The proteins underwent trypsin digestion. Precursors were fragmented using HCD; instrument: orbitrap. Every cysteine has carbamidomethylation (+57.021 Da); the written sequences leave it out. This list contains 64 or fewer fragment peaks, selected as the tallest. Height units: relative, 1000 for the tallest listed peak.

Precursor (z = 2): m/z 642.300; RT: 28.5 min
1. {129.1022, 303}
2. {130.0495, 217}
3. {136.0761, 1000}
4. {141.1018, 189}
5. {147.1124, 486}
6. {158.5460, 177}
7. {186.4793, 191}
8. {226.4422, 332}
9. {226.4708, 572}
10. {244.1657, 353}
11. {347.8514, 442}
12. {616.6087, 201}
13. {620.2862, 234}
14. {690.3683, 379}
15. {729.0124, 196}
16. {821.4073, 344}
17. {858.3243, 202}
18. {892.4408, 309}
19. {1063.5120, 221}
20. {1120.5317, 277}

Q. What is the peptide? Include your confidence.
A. YGGNAMTDDVLK
Chance of being right: 99%

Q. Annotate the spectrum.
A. 129.1022 [y1-H2O], 136.0761 [Y immonium], 147.1124 [y1], 690.3683 [y6], 821.4073 [y7], 892.4408 [y8], 1063.5120 [y10], 1120.5317 [y11]

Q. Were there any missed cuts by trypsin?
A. No, none.

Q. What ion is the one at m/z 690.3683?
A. The ion y6 accounts for m/z 690.3683: the last 6 residues (TDDVLK), charge 1+.

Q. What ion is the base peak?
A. m/z 136.0761 is Y immonium: the immonium ion of tyrosine.

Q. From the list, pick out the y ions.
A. y1, y6, y7, y8, y10 and y11.